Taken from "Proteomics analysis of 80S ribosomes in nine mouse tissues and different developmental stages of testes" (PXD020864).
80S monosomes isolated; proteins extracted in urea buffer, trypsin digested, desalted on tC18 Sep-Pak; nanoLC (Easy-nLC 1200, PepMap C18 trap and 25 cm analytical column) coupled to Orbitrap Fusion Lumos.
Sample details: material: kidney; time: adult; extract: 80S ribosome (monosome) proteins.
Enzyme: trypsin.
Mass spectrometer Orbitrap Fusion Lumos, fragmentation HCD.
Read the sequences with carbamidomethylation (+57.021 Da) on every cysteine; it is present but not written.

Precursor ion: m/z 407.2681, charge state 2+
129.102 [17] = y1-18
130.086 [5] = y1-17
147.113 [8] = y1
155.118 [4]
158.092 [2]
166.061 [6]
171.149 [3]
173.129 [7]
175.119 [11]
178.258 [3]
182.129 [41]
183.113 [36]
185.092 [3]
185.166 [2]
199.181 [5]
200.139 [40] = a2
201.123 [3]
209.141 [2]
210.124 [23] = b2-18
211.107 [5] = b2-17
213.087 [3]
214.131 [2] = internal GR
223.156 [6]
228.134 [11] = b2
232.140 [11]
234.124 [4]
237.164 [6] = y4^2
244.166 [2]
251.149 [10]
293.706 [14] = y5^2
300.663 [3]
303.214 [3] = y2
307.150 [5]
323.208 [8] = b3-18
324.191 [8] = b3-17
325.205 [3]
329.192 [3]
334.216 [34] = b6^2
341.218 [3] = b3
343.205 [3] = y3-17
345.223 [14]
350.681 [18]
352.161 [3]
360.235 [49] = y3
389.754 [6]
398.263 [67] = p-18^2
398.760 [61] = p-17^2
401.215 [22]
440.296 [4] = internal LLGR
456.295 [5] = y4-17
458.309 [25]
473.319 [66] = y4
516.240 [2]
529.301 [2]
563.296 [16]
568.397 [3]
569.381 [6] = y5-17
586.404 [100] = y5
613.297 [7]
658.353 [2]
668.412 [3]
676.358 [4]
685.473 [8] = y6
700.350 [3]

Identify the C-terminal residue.
K (lysine).

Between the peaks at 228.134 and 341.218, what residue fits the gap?
The gap equals 113.084 and corresponds to leucine or isoleucine (L/I), which has a residue mass of 113.084.

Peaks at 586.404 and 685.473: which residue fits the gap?
The distance between the peaks is 99.069, which fits the residue mass of valine (V), 99.068.

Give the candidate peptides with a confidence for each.
QVLLGRK [99%]

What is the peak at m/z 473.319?
The ion observed at m/z 473.319 is y4. It represents the last 4 residues (LGRK), charge 1+.

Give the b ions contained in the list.
b2, b3 and b6.